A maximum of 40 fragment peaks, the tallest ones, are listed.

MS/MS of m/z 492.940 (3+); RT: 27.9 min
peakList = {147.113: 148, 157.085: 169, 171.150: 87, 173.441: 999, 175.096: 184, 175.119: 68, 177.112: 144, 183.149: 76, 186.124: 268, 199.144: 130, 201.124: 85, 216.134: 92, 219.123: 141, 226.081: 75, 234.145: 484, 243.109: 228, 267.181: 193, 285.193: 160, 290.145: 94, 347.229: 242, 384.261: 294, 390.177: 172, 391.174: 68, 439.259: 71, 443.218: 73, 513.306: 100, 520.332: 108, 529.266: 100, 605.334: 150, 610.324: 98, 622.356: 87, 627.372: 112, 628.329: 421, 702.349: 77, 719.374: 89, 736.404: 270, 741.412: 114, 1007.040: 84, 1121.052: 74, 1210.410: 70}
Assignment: GKVVEDINQFISK (prob. 99%)
Mods: none
Calculated mass: 1475.7984 Da
Explained intensity: 58%
Cleavages seen: 10 of 12
Protein match: Phosphate acyltransferase (plsX, Q18B41)
Position in protein: 317-329
Protein's organism: Clostridioides difficile
Measured neutral mass: 1475.798 Da
Order not fixed by the main ion series: G1-K2, Q9-F10
Peak identities: 147.113 (y1); 171.150 (int VV-CO); 186.124 (b2); 199.144 (int VV); 201.124 (int IS); 216.134 (y2-H2O); 234.145 (y2); 243.109 (int NQ); 267.181 (b3-H2O); 285.193 (b3); 347.229 (y3); 384.261 (b4); 390.177 (int NQF); 513.306 (b5); 605.334 (y5-NH3); 610.324 (b6-H2O); 622.356 (y5); 628.329 (b6); 719.374 (y6-NH3); 736.404 (y6); 741.412 (b7)

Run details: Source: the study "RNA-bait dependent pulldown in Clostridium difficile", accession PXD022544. Organism of origin: Clostridioides difficile 630. Protease used: trypsin. Instrument and fragmentation method: Orbitrap Fusion, HCD.